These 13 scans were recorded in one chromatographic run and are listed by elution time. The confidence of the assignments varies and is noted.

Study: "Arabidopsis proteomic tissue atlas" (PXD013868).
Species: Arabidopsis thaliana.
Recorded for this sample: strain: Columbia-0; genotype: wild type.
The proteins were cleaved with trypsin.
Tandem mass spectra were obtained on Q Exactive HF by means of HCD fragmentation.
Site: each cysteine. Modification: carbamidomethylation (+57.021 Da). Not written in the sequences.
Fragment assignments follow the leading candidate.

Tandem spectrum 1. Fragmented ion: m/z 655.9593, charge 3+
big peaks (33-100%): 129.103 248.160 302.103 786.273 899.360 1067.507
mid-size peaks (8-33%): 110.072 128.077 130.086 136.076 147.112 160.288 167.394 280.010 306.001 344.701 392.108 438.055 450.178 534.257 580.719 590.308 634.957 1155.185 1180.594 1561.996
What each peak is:
147.112 → y1+ +K
248.160 → y2+ +T
590.308 → y5+ +NVE
1067.507 → y9+
534.257 → y9++
1180.594 → y10+ +L
392.108 → b3+ +M(+15.99)ED
786.273 → b6+ +HQE
899.360 → b7+ +L
450.178 → b7++
129.103 → y1-H2O+
130.086 → y1-NH3+
110.072 → H immonium
Suggested sequence: M(+15.99)EDHQELPENHNVETK
Estimated probability: 0.90
Close rivals: nothing close

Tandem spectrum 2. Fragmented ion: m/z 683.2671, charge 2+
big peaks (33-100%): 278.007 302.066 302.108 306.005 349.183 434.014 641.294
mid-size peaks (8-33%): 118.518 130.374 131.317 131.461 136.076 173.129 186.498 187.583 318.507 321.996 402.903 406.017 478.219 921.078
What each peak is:
349.183 → y3+ +SSR
478.219 → y4+ +E
641.294 → y5+ +Y
173.129 → a2+
136.076 → Y immonium
Suggested sequence: LSDM(+15.99)DM(+15.99)YESSR
Estimated probability: 0.90
Close rivals: nothing close

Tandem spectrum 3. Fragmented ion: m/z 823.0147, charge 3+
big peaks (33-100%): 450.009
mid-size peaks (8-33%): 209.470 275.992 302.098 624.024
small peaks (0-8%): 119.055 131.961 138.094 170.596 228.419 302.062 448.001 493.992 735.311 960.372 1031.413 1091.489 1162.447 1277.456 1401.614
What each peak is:
1091.489 → y9+
960.372 → b9+
1031.413 → b10+ +A
1162.447 → b11+ +M
1277.456 → b12+ +D
Suggested sequence: DRSEDAGNDAMDVDDEQQSNKK
Estimated probability: 0.60
Close rivals: anything else, probability 0.40

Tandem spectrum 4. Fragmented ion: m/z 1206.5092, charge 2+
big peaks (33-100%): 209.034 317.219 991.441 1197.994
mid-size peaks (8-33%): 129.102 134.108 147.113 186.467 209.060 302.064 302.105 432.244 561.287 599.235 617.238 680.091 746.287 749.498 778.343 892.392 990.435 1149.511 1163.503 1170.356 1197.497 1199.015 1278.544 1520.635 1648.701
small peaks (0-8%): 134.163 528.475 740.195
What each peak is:
147.113 → y1+ +K
317.219 → y3+ +GL
432.244 → y4+ +D
561.287 → y5+ +E
778.343 → y7+ +GC
991.441 → y9+ +VN
1163.503 → y11+ +GD
990.435 → y18++
892.392 → b8+
1520.635 → b14+
129.102 → y1-H2O+
617.238 → b6-H2O+
746.287 → b7-H2O+
1197.497 → parent-H2O++
1197.994 → parent-NH3++
Suggested sequence: DSTETTEKNENGDVNGCEDGLK
Estimated probability: 0.99
Close rivals: nothing close

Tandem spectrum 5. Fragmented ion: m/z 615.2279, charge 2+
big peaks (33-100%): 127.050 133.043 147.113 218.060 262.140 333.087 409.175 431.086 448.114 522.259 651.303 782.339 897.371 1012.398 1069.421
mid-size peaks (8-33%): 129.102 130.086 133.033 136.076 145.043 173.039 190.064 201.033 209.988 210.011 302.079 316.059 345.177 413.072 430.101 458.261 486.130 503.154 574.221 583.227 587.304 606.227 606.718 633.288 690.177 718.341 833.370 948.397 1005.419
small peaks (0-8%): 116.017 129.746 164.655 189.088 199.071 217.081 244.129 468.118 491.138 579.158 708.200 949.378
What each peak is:
147.113 → y1+ +K
262.140 → y2+ +D
409.175 → y3+ +M(+15.99)
522.259 → y4+ +L
651.303 → y5+ +E
782.339 → y6+ +M
897.371 → y7+ +D
1012.398 → y8+ +D
1069.421 → y9+ +G
218.060 → b2+ +CG
333.087 → b3+ +D
448.114 → b4+ +D
579.158 → b5+ +M
708.200 → b6+ +E
129.102 → y1-H2O+
130.086 → y1-NH3+
244.129 → y2-H2O+
345.177 → y3-CH4SO+
458.261 → y4-CH4SO+
587.304 → y5-CH4SO+
633.288 → y5-H2O+
718.341 → y6-CH4SO+
833.370 → y7-CH4SO+
948.397 → y8-CH4SO+
1005.419 → y9-CH4SO+
430.101 → b4-H2O+
133.043 → a1+
190.064 → a2+
583.227 → parent-CH4SO++
606.227 → parent-H2O++
606.718 → parent-NH3++
Suggested sequence: CGDDMELM(+15.99)DK
Estimated probability: 0.99
Close rivals: nothing close

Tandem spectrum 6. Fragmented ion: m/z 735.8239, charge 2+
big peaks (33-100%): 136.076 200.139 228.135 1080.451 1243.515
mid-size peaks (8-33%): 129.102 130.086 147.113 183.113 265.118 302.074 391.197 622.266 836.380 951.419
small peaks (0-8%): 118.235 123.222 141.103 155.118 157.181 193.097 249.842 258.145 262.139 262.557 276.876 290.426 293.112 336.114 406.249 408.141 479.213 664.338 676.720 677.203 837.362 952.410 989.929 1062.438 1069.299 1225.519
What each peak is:
147.113 → y1+ +K
406.249 → y3+ +MK
664.338 → y5+ +EE
836.380 → y7+ +GD
951.419 → y8+ +D
1080.451 → y9+ +E
1243.515 → y10+ +Y
622.266 → y10++
228.135 → b2+ +NL
391.197 → b3+ +Y
129.102 → y1-H2O+
130.086 → y1-NH3+
1062.438 → y9-H2O+
1225.519 → y10-H2O+
200.139 → a2+
265.118 → internal YE-CO
293.112 → internal YE
408.141 → internal YED
136.076 → Y immonium
Suggested sequence: NLYEDGDEEMKK
Estimated probability: 0.99
Close rivals: nothing close

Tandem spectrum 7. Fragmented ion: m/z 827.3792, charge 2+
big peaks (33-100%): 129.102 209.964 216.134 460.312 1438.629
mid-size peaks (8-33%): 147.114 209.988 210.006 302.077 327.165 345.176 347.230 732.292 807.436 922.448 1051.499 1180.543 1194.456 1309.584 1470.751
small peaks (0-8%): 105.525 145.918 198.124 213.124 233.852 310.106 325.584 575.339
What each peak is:
147.114 → y1+ +K
347.230 → y3+ +SI
460.312 → y4+ +L
575.339 → y5+ +D
807.436 → y7+ +TM
922.448 → y8+ +D
1051.499 → y9+ +E
1180.543 → y10+ +E
1309.584 → y11+ +E
1438.629 → y12+ +E
216.134 → b2+ +SK
345.176 → b3+ +E
1194.456 → b10+
129.102 → y1-H2O+
198.124 → b2-H2O+
327.165 → b3-H2O+
Suggested sequence: SKEEEEDTMDLSIK
Estimated probability: 0.99
Close rivals: nothing close

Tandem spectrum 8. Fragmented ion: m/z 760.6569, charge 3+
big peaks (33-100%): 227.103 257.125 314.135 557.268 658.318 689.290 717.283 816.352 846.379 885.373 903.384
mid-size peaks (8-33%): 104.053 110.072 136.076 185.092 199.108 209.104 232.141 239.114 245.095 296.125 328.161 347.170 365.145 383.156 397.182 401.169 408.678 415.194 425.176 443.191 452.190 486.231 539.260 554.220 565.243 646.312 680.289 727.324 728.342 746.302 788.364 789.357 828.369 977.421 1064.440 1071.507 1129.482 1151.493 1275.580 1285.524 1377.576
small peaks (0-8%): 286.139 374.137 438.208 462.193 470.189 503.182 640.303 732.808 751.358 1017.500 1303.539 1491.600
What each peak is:
257.125 → y2+ +HT
328.161 → y3+ +A
415.194 → y4+ +S
486.231 → y5+ +A
557.268 → y6+ +A
658.318 → y7+ +T
789.357 → y8+ +M
846.379 → y9+ +G
977.421 → y10+ +M
1064.440 → y11+ +S
1151.493 → y12+ +S
1377.576 → y14+ +PE
689.290 → y14++
732.808 → y15++ +S
209.104 → b2+ +HA
425.176 → b4+ +SE
554.220 → b5+ +E
717.283 → b6+ +Y
816.352 → b7+ +V
408.678 → b7++
903.384 → b8+ +S
452.190 → b8++
1129.482 → b10+ +PE
565.243 → b10++
1303.539 → b12+ +SS
1491.600 → b14+ +MG
746.302 → b14++
239.114 → y2-H2O+
397.182 → y4-H2O+
539.260 → y6-H2O+
640.303 → y7-H2O+
828.369 → y9-H2O+
680.289 → y14-H2O++
885.373 → b8-H2O+
443.191 → b8-H2O++
1285.524 → b12-H2O+
185.092 → internal SP
199.108 → internal PE-CO
227.103 → internal PE
296.125 → internal SPE-H2O
314.135 → internal SPE
401.169 → internal SPES
104.053 → M immonium
110.072 → H immonium
136.076 → Y immonium
Suggested sequence: HASEEYVSPESSMGMTAASAHT
Estimated probability: 0.99
Close rivals: nothing close

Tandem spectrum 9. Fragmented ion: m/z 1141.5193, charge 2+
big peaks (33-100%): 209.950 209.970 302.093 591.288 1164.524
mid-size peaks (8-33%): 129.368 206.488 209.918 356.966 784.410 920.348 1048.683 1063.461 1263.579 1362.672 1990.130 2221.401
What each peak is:
591.288 → y5+
1063.461 → y10+
1164.524 → y11+ +T
1263.579 → y12+ +V
1362.672 → y13+ +V
920.348 → b8+
Suggested sequence: LNSEAM(+15.99)EEVVTSDAAQGPFDR
Estimated probability: 0.90
Close rivals: nothing close

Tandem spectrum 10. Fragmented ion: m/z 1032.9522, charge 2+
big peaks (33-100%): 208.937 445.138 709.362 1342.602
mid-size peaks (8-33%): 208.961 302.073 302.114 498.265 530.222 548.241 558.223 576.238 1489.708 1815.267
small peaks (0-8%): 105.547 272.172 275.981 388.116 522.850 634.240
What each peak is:
272.172 → y2+ +PR
498.265 → y4+ +PE
709.362 → y6+ +PN
1342.602 → y13+
576.238 → b5+
388.116 → b3-H2O+
445.138 → b4-H2O+
558.223 → b5-H2O+
548.241 → a5+
Suggested sequence: EEM(+15.99)GLFPGSGYGDPNPEPR
Estimated probability: 0.90
Close rivals: nothing close

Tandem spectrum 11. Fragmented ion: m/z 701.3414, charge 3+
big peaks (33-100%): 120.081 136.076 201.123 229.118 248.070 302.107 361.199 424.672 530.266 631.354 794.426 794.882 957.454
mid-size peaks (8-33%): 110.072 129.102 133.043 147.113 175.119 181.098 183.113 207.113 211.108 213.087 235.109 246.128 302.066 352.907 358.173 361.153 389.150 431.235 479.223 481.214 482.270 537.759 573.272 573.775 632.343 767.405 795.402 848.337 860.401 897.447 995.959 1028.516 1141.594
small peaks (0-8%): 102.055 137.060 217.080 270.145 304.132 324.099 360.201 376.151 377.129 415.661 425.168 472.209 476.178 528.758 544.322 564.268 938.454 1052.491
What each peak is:
175.119 → y1+ +R
360.201 → y3+ +GQ
431.235 → y4+ +A
544.322 → y5+ +L
631.354 → y6+ +S
794.426 → y7+ +Y
1028.516 → y9+ +AY
1141.594 → y10+ +L
848.337 → b7+
424.672 → b7++
481.214 → b8++ +I
537.759 → b9++ +L
573.272 → b10++ +A
213.087 → b2-CH4SO+
415.661 → b7-H2O++
472.209 → b8-H2O++
528.758 → b9-H2O++
564.268 → b10-H2O++
102.055 → a1+
110.072 → H immonium
136.076 → Y immonium
573.775 → b10++ M+1
Suggested sequence: EM(+15.99)EHPAHILAYYSLAGQR
Estimated probability: 0.99
Close rivals: nothing close

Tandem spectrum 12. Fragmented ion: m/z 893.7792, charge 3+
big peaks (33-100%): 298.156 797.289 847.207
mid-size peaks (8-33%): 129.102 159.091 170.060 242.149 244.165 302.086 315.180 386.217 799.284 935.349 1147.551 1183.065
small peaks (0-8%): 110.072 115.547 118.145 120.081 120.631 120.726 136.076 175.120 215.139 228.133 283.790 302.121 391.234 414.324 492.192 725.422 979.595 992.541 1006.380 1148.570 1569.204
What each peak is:
244.165 → y2+ +PK
391.234 → y3+ +F
992.541 → y8+
1147.551 → y19++
1183.065 → y20++ +A
315.180 → b2+ +WK
386.217 → b3+ +A
129.102 → y1-H2O+
298.156 → b2-NH3+
120.081 → F immonium
136.076 → Y immonium
159.091 → W immonium
Suggested sequence: WKAPMIDNPEFKDDPELYVFPK
Estimated probability: 0.60
Close rivals: anything else, probability 0.40

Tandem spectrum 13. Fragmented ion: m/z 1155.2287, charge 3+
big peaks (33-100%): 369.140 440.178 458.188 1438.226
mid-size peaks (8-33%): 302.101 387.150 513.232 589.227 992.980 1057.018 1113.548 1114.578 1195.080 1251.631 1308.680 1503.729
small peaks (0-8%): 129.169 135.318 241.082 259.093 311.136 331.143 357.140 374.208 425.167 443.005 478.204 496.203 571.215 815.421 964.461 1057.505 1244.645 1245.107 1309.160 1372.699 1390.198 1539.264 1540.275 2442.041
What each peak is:
964.461 → y18++
992.980 → y19++ +G
1057.018 → y20++ +Q
1113.548 → y21++ +L
1195.080 → y22++ +Y
1251.631 → y23++ +L
1438.226 → y26++ +PYL
1503.729 → y27++ +M
1539.264 → y28++ +A
259.093 → b2+ +EE
387.150 → b3+ +Q
458.188 → b4+ +A
589.227 → b5+ +M
241.082 → b2-H2O+
369.140 → b3-H2O+
440.178 → b4-H2O+
571.215 → b5-H2O+
1057.505 → b9-H2O+
331.143 → internal QAM
374.208 → internal PYL
Suggested sequence: EEQAMPYLLYLQGGPGFEGPRPSEASGWIQR
Estimated probability: 0.90
Close rivals: nothing close